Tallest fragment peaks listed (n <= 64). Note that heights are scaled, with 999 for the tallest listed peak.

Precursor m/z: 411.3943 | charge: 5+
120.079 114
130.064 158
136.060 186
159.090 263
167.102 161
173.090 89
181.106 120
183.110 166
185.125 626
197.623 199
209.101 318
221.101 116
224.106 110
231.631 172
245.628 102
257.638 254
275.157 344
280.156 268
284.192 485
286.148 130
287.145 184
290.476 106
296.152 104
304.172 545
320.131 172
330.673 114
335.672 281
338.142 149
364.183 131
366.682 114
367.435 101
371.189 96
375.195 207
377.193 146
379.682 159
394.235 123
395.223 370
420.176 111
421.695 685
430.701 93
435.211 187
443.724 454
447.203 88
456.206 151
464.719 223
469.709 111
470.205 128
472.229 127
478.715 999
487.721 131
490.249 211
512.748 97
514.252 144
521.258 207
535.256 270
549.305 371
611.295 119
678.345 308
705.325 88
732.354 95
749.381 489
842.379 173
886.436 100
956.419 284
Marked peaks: {"y1": 185.125, "y2": 284.192, "y4": 549.305, "y4^2": 275.157, "y5": 678.345, "y6": 749.381, "y6^2": 375.195, "y7": 886.436, "y7^2": 443.724, "y7^3": 296.152, "b2": 304.172, "b3": 490.249, "b3^2": 245.628, "y3-H2O": 394.235, "y3-NH3": 395.223, "y5-H2O^2": 330.673, "y6-NH3": 732.354, "y6-NH3^2": 366.682, "y7-NH3^2": 435.211, "b2-NH3": 287.145, "b5-H3PO4^2": 335.672, "b6-H3PO4^2": 364.183, "b7-H3PO4": 842.379, "b7-H3PO4^2": 421.695, "b8-H3PO4": 956.419, "b8-H3PO4^2": 478.715, "b9-H3PO4^2": 535.256, "internal HA-CO": 181.106, "internal HA": 209.101, "internal HAE-H2O": 320.131, "internal HAE": 338.142, "immonium W": 159.090}
Suggested sequence: HR(+10)WPT(ph)GDNIHAEHQVR(+10) (99%)
Modified residues: a heavy SILAC label on R2, phosphorylation on T5 and a heavy SILAC label on R16
Formula: C72[13C]12H126N23[15N]8O27P
Calculated mass: 2051.9342 Da
Precursor mass error: +0.4 ppm
Precursor neutral mass: 2051.935 Da
Order not shown by the fragments: H1-R2, P4-I9, H13-Q14

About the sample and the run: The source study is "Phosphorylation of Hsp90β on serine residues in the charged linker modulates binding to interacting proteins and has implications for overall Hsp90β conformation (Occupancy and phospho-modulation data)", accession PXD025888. The sample originates from Homo sapiens. The peptides were measured on Orbitrap Fusion.